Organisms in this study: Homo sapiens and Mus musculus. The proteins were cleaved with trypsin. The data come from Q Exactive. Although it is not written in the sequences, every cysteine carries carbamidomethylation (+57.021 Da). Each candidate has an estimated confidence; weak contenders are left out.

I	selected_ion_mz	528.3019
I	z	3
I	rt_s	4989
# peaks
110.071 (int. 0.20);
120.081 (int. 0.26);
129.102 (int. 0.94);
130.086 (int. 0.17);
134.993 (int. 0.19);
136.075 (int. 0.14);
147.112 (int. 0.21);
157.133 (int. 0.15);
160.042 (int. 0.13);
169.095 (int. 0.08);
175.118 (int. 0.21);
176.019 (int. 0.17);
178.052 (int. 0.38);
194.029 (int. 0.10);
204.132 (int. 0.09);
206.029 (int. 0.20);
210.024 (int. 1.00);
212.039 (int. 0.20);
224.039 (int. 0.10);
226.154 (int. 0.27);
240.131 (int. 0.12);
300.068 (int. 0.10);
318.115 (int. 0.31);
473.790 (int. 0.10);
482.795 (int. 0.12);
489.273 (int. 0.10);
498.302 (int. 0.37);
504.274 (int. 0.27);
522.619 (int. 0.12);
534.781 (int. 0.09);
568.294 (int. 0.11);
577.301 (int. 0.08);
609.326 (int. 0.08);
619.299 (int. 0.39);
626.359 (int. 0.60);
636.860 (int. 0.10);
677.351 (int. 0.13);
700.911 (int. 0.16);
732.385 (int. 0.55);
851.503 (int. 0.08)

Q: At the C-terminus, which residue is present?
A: Arginine (R).

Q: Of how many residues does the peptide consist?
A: 13 residues.

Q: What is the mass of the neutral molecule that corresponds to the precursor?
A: Evaluating 3 × (m/z − 1.00728) gives 1581.884 Da.

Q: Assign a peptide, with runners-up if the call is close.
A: LRLDQPKLDEVTR
P(correct): 99%

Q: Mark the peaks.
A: 175.118: y1, 504.274: y4, 619.299: y5, 732.385: y6, 498.302: b4, 626.359: b5, 851.503: b7, 482.795: b8 2+, 534.781: y9-NH3 2+, 609.326: b5-NH3, 473.790: b8-H2O 2+, 522.619: p-NH3 3+

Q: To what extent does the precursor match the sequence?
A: The calculated m/z is 528.3019, so the error is 0.0 ppm.